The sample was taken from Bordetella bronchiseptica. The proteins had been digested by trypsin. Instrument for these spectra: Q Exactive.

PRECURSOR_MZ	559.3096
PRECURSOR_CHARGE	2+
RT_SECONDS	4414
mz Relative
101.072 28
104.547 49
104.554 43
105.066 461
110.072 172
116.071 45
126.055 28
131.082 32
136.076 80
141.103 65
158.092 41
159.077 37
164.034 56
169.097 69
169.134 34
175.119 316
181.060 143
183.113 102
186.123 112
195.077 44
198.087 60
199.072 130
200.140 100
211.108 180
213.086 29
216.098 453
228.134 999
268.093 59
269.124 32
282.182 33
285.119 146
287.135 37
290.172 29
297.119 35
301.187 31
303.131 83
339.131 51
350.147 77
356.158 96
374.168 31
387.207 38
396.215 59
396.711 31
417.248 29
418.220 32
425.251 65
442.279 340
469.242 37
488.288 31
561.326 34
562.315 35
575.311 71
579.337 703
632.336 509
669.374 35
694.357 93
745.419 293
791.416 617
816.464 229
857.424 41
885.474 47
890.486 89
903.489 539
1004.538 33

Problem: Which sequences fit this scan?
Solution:
- INVPDHPAVR: 99%

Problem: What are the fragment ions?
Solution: 175.119 = y1, 442.279 = y4, 579.337 = y5, 290.172 = y5++, 694.357 = y6, 791.416 = y7, 396.215 = y7++, 890.486 = y8, 1004.538 = y9, 228.134 = b2, 158.092 = y1-NH3, 425.251 = y4-NH3, 562.315 = y5-NH3, 211.108 = b2-NH3, 200.140 = a2, 141.103 = internal-PA-CO, 169.097 = internal-PA, 213.086 = internal-PD, 350.147 = internal-PDH, 110.072 = Imm-H
Likely also present: SQSALGSAIER/2 at m/z 559.79, with 216.098 = b2, 303.131 = b3, 374.168 = b4, 417.248 = y3, 632.336 = y6, 745.419 = y7, 816.464 = y8, 903.489 = y9